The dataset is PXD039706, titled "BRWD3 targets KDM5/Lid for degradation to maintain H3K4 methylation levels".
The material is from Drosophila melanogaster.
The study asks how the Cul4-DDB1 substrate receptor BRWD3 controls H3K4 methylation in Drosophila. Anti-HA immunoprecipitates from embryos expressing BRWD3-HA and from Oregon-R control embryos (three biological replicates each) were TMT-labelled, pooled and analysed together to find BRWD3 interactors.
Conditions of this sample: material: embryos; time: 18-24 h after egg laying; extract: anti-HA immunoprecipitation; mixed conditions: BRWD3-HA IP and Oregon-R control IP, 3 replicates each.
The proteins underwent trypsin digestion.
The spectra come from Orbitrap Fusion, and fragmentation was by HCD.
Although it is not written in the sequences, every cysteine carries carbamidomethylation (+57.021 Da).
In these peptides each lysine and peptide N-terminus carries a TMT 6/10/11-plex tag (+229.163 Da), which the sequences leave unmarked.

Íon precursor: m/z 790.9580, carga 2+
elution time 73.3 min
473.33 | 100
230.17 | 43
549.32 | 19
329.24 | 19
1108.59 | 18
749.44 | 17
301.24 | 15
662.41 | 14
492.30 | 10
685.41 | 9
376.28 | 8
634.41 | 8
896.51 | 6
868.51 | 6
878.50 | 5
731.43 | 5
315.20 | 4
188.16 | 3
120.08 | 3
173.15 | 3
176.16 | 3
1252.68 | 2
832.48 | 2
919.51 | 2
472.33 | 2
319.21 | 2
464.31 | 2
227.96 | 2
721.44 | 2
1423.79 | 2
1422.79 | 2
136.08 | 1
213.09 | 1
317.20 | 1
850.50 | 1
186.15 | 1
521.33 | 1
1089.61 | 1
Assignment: VYGISFPDPK
How sure: very strong
Close rivals: none in contention
Mods: only the fixed ones
Theoretical neutral mass: 1579.9016 Da
Precursor error: -0.1 ppm
Matched intensity: 93%
Cleavages seen: 8 of 9
Protein match: threonine--tRNA ligase (ThrRS, Q8MRL7)
Position in protein: 323-332
Species: Drosophila melanogaster
Order not fixed by the main ion series: P7-D8
Ions assigned:
376.28 y(1)+
473.33 y(2)+
685.41 y(4)+
832.48 y(5)+
919.51 y(6)+
1089.61 y(8)+
1252.68 y(9)+
329.24 b(1)+
492.30 b(2)+
549.32 b(3)+
662.41 b(4)+
749.44 b(5)+
896.51 b(6)+
1108.59 b(8)+
731.43 b(5)-H2O+
878.50 b(6)-H2O+
301.24 a(1)+
464.31 a(2)+
521.33 a(3)+
634.41 a(4)+
721.44 a(5)+
868.51 a(6)+
213.09 int(PD)
120.08 F immonium
136.08 Y immonium
230.17 cleaved tag